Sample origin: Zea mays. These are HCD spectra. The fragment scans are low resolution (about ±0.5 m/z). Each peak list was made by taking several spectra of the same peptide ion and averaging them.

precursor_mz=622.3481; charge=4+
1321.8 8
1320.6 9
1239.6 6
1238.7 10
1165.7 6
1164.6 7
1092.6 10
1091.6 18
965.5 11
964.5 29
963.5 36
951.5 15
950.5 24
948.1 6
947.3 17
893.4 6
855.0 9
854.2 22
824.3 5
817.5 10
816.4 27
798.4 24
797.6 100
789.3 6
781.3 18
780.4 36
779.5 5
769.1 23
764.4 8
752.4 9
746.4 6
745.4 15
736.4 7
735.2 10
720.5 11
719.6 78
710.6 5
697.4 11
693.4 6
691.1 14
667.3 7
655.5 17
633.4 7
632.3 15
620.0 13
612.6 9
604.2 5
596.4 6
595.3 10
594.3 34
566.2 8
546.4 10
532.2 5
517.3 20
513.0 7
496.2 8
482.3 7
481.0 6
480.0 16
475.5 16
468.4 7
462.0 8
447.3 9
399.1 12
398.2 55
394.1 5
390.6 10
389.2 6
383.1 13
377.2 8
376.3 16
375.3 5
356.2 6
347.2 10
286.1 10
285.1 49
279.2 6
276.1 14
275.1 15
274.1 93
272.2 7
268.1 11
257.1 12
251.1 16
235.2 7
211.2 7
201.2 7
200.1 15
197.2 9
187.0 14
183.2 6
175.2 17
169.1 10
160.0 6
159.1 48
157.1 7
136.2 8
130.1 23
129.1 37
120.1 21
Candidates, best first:
- FHLPVWLGVGAAFKFAIDKDVR (0.99)
Elemental formula: C121H180N30O27
Theoretical neutral mass: 2485.3634 Da
Protein's organism: Zea mays
Annotation: 120.1 [imm F] | 157.1 [y1-H2O] | 159.1 [imm W] | 175.2 [y1] | 257.1 [a2 or y2-NH3] | 274.1 [y2] | 285.1 [b2] | 389.2 [y3] | 390.6 [b6++] | 398.2 [b3] | 399.1 [b3 isotope] | 447.3 [b7++] | 482.3 [y8++] | 517.3 [y4] | 546.4 [y9++] | 594.3 [b5] | 595.3 [b5 isotope] | 620.0 [y10++] | 632.3 [y5] | 633.4 [y5 isotope] | 655.5 [y11++] | 697.4 [y19+++] | 719.6 [y13++] | 745.4 [y6] | 746.4 [y6 isotope] | 752.4 [a6] | 769.1 [y14++] | 780.4 [b6] | 781.3 [b6 isotope] | 797.6 [y15++] | 816.4 [y7] | 817.5 [y7 isotope] | 854.2 [y16++] | 893.4 [b7] | 947.3 [y17++] | 950.5 [b8] | 951.5 [b8 isotope] | 963.5 [y8] | 1091.6 [y9] | 1092.6 [y9 isotope] | 1238.7 [y10] | 1239.6 [y10 isotope]